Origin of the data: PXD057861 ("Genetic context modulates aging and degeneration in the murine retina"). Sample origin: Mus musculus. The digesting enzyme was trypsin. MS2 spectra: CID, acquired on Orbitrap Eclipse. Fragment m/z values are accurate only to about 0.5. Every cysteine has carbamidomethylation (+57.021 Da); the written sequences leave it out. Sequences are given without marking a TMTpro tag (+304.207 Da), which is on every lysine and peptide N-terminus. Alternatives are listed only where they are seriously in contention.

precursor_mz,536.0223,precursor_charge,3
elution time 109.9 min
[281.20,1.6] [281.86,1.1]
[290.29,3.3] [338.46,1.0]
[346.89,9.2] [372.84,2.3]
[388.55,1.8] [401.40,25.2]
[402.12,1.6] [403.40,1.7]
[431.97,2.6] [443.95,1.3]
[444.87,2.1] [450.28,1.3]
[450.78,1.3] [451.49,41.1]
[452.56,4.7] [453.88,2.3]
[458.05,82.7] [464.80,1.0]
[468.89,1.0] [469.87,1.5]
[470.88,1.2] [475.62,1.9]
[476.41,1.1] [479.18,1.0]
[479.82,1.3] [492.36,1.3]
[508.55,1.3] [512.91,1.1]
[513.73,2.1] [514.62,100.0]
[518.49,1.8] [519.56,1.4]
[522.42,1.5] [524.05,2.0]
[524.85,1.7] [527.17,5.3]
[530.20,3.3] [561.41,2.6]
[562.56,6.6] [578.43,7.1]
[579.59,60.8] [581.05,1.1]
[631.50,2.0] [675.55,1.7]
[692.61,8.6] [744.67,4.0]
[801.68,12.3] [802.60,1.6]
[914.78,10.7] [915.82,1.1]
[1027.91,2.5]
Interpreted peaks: 451.49 y1; 579.59 y2; 290.29 y2++; 692.61 y3; 346.89 y3++; 431.97 y5++; 744.67 b5; 372.84 b5++; 801.68 b6; 401.40 b6++; 914.78 b7; 458.05 b7++; 1027.91 b8; 514.62 b8++; 578.43 b9++; 562.56 y2-NH3; 530.20 precursor-H2O+++; 452.56 y1 13C; 802.60 b6 13C; 915.82 b7 13C
Best match: AIAALGLLQK, probability 99%
PTMs: only the fixed ones | Formula: C62[13C]14H134N14[15N]4O18 | Cleavages seen: 5 of 9 | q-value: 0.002 | Organism: Mus musculus | Precursor neutral mass: 1605.045 Da